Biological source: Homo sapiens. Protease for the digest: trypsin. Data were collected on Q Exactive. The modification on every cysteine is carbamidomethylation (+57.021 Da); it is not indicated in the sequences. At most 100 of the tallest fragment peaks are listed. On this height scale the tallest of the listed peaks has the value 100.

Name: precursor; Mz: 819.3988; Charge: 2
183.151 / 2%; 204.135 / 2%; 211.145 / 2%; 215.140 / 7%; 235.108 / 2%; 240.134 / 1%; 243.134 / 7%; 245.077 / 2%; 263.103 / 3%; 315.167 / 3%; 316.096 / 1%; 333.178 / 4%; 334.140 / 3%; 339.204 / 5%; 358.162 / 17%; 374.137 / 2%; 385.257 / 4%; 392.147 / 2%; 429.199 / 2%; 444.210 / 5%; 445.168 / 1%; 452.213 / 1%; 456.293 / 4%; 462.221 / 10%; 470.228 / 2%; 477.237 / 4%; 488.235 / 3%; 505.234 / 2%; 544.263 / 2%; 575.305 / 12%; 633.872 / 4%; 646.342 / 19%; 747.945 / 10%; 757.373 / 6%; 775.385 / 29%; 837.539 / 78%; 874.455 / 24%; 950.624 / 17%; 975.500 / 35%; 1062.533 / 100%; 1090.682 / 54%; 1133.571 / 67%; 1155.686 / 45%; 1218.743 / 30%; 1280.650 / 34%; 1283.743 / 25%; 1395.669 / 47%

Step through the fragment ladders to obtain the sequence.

The precursor sits at m/z 819.3988 with charge 2+, so the neutral mass is 1636.783 Da.

y series, C-terminal end first, starting from the mass of water plus a proton (19.018):
y2 204.135: +185.117 = a gap that may be G + K (this step gives no order)
y3 333.178: +129.043 = E
y4 462.221: +129.043 = E
y5 575.305: +113.084 = L/I
y6 646.342: +71.037 = A
y7 775.385: +129.043 = E
y8 874.455: +99.070 = V
y9 975.500: +101.045 = T
y10 1062.533: +87.033 = S
y11 1133.571: +71.038 = A
y12 1280.650: +147.079 = F
y13 1395.669: +115.019 = D
Remaining mass between the last y ion and MH+: 242.12 = a gap that may be E + L/I, or K + N, or N + Q (this step gives no order)

We read the b series from the N-terminus, starting from a proton (1.007):
b2 243.134: +242.127 = a gap that may be E + L/I, or K + N (this step gives no order)
b3 358.162: +115.028 = D
b4 505.234: +147.072 = F

Putting the steps together: [242.127 Da]DFASTVEALEE[185.117 Da]. This is not a full sequence. L is written for L/I.

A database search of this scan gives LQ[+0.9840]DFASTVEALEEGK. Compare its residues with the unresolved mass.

- LQ[+0.9840]: calculated 242.127, observed 242.127
- GK: calculated 185.116, observed 185.117
Its calculated mass is 1636.783 Da, and the precursor gives 1636.783.

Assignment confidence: 98%
Annotation: 204.135 [y2], 215.140 [a2], 235.108 [int. DF-CO], 243.134 [b2], 245.077 [int. Q[+0.9840]D], 263.103 [int. DF], 315.167 [y3-H2O], 333.178 [y3], 334.140 [int. DFA], 358.162 [b3], 392.147 [int. Q[+0.9840]DF], 429.199 [int. LEEG], 444.210 [y4-H2O], 462.221 [y4], 477.237 [a4], 505.234 [b4], 575.305 [y5], 646.342 [y6], 757.373 [y7-H2O], 775.385 [y7], 874.455 [y8], 975.500 [y9], 1062.533 [y10], 1133.571 [y11], 1280.650 [y12], 1395.669 [y13]